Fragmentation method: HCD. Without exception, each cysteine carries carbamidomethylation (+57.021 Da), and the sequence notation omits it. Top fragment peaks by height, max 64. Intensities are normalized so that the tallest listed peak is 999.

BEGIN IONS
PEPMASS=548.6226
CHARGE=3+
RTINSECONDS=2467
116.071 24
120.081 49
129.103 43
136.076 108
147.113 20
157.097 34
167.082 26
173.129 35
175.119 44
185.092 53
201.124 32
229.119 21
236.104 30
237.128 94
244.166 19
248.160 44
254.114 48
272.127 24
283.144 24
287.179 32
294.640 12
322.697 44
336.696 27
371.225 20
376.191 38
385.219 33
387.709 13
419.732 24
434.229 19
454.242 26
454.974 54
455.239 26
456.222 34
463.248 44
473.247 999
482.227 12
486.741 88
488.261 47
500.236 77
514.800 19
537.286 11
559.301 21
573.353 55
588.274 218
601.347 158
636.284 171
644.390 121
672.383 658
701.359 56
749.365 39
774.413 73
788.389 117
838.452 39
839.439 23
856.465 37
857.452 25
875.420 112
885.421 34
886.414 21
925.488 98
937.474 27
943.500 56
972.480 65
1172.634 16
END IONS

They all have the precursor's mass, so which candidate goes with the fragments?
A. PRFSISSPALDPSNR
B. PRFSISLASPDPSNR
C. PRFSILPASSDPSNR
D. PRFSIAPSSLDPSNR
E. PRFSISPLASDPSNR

Answer: D
Matched ions (b and y): 10 for A, 8 for B, 8 for C, 18 for D and 8 for E.

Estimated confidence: 99%
Assignments:
175.119 → y1
376.191 → y3
473.247 → y4
237.128 → y4^2+
588.274 → y5
294.640 → y5^2+
701.359 → y6
788.389 → y7
875.420 → y8
972.480 → y9
486.741 → y9^2+
488.261 → b4
601.347 → b5
672.383 → b6
336.696 → b6^2+
385.219 → b7^2+
856.465 → b8
943.500 → b9
455.239 → y4-18
456.222 → y4-17
838.452 → b8-18
839.439 → b8-17
419.732 → b8-18^2+
925.488 → b9-18
463.248 → b9-18^2+
573.353 → a5
644.390 → a6
157.097 → internal-PS-28
167.082 → internal-PS-18
173.129 → internal-SI-28
185.092 → internal-PS
201.124 → internal-SI
229.119 → internal-LD
500.236 → internal-PSSLD
120.081 → imm. F